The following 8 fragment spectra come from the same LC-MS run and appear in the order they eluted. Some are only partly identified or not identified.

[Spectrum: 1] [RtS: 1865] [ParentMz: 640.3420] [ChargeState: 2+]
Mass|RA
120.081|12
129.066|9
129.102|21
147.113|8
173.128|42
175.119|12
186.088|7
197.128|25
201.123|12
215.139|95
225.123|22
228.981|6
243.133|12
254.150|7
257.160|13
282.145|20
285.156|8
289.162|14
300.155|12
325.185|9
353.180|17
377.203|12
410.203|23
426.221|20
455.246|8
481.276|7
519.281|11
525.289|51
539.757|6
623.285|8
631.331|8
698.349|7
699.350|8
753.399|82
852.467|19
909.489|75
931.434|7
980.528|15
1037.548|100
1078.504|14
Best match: none found

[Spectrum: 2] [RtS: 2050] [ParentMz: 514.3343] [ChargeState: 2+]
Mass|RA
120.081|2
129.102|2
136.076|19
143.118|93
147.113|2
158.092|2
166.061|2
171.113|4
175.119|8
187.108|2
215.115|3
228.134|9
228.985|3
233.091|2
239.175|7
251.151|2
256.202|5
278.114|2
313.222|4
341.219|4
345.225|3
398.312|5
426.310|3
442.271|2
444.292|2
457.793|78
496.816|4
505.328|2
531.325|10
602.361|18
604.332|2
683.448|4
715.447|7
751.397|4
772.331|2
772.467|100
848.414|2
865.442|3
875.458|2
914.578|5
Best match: unidentified

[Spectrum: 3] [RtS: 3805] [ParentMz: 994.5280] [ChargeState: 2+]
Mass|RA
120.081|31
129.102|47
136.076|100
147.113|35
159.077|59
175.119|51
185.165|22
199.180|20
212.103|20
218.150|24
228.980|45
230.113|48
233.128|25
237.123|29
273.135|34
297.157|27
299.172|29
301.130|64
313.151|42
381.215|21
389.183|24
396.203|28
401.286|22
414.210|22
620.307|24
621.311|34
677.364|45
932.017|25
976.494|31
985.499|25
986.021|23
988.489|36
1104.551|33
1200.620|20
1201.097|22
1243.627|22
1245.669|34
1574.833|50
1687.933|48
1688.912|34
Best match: HYISELSSNVIVQSIE(+14.02)R (outside chance)
Explained peaks:
ion	m/z
y1	175.119
y11	1245.669
y14	1574.833
y15	1687.933
b2	301.130
b3	414.210
b11	1243.627
b3-H2O	396.203
a2	273.135
prec-NH3++	986.021
imm Y	136.076

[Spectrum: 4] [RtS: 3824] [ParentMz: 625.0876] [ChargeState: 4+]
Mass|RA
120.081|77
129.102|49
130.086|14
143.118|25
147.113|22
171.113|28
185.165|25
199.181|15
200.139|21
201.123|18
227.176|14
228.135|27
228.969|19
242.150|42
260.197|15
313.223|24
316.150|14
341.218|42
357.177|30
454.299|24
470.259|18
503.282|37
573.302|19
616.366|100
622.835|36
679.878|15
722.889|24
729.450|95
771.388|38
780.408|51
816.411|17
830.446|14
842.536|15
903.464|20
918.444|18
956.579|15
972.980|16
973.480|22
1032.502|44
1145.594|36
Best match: LGAVVVGENVE(+14.02)SLAELSFK(+14.02)HGADK (outside chance); or LGAVVVGENVE(+14.02)SLAELSFKHGAD(+14.02)K (outside chance)
The site of the modification is ambiguous.
Explained peaks for the first candidate:
ion	m/z
y1	147.113
y8	903.464
y10	1145.594
y10++	573.302
y14++	780.408
b2	171.113
b3	242.150
b4	341.218
y1-H2O	129.102
y1-NH3	130.086
y3-NH3	316.150
a2	143.118
a4	313.223
internal-GAV	228.135
internal-NVE(+14.02)	357.177
imm F	120.081

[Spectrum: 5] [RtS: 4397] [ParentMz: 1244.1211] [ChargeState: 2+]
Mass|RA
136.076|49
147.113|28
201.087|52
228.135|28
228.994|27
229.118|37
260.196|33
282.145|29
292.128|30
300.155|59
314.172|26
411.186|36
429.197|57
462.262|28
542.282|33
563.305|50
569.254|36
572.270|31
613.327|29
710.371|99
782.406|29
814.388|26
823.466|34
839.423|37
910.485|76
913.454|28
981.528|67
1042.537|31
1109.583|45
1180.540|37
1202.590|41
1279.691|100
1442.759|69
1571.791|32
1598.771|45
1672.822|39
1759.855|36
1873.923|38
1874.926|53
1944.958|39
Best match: EAVELANSTEYGLQASIFTSDLK selected as M+1 (secure)
Matched intensity: 76%
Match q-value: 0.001
Explained peaks:
ion	m/z
y1	147.113
y2	260.196
y4	462.262
y5	563.305
y6	710.371
y7	823.466
y8	910.485
y9	981.528
y10	1109.583
y12	1279.691
y13	1442.759
y14	1571.791
y15	1672.822
y16	1759.855
y17	1873.923
y18	1944.958
b2	201.087
b3	300.155
b4	429.197
b5	542.282
b6	613.327
b8	814.388
b3-H2O	282.145
b4-H2O	411.186
internal-VE	229.118
internal-ELA	314.172
imm Y	136.076
y17 isotope	1874.926

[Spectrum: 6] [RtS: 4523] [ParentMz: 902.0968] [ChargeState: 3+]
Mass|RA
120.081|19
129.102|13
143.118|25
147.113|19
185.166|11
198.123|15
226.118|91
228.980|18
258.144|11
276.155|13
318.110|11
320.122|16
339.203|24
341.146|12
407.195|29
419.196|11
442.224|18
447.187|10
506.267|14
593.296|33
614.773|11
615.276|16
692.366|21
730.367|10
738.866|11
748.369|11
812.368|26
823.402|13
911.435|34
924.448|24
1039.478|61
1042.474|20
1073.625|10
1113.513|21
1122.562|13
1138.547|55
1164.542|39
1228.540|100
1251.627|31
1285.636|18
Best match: MYK(+14.02)LM(+15.99)DVMADPQLVDTMVSVMEK (uncertain); or MYKLM(+15.99)D(+14.02)VMADPQLVDTMVSVMEK (outside chance); or M(+15.99)YK(+14.02)LMDVMADPQLVDTMVSVMEK (outside chance)
The site of the modification is ambiguous.
Explained peaks for the first candidate:
ion	m/z
y1	147.113
y2	276.155
y3	407.195
y4	506.267
y5	593.296
y6	692.366
y7	823.402
y8	924.448
y9	1039.478
y10	1138.547
y11	1251.627
b6	812.368
b7	911.435
b8	1042.474
b9	1113.513
b10	1228.540
b10++	614.773
y1-H2O	129.102
y2-H2O	258.144
y13-NH3++	730.367
b6-CH4SO	748.369
b10-CH4SO	1164.542
internal-PQ-CO	198.123
internal-PQ	226.118
internal-MAD	318.110
internal-PQL	339.203
internal-DPQ	341.146
internal-TMVS	419.196
internal-VDTM	447.187
b10++ isotope	615.276

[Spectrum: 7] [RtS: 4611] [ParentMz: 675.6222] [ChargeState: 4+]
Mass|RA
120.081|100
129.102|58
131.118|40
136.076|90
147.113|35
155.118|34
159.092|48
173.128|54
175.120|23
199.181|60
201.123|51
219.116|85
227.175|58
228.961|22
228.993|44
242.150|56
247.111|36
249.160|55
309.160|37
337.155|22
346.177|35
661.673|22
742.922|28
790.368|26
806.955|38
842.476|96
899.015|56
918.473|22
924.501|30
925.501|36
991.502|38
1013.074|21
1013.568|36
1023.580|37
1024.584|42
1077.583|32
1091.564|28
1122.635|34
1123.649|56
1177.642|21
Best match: M(+15.99)VVSLEDLLAQADALRK(+14.02)EIDALQK (outside chance); or M(+15.99)VVSLEDLLAQAD(+14.02)ALRKEIDALQK (outside chance); or M(+15.99)VVSLEDLLAQADALRKEID(+14.02)ALQK (outside chance)
The site of the modification is ambiguous.
Explained peaks for the first candidate:
ion	m/z
y1	147.113
y13++	742.922
y14++	806.955
y15++	842.476
y16++	899.015
y18++	1013.074
y19++	1077.583
y21++	1177.642
b2	247.111
b3	346.177
b7	790.368
y1-H2O	129.102
a2	219.116
y18++ isotope	1013.568

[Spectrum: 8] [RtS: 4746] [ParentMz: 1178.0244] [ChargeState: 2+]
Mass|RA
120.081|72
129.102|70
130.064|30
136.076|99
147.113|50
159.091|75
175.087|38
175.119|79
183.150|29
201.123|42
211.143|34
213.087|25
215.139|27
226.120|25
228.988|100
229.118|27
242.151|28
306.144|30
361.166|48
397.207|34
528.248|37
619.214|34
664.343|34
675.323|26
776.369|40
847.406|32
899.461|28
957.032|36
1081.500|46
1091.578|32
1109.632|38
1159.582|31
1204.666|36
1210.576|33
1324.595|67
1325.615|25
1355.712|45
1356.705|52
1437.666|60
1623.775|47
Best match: W(+15.99)WDDLWLNESFATFMSYK (outside chance); or WW(+15.99)DDLWLNESFATFMSYK (outside chance)
The site of the modification is ambiguous.
Explained peaks for the first candidate:
ion	m/z
y1	147.113
y3	397.207
y4	528.248
y5	675.323
y6	776.369
y7	847.406
y9	1081.500
y11	1324.595
y12	1437.666
y13	1623.775
b4	619.214
y1-H2O	129.102
a1	175.087
a2	361.166
internal-DL-CO	201.123
internal-DL	229.118
internal-SFA	306.144
imm F	120.081
imm Y	136.076
imm W	159.091

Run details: Sample details: organism: Metallosphaera javensis and Candidatus Micrarchaeota ARM-1; material: whole cells; treatment: co-culture with symbiont ARM-1. Enzyme: trypsin. These are HCD spectra acquired on Orbitrap Exploris 480.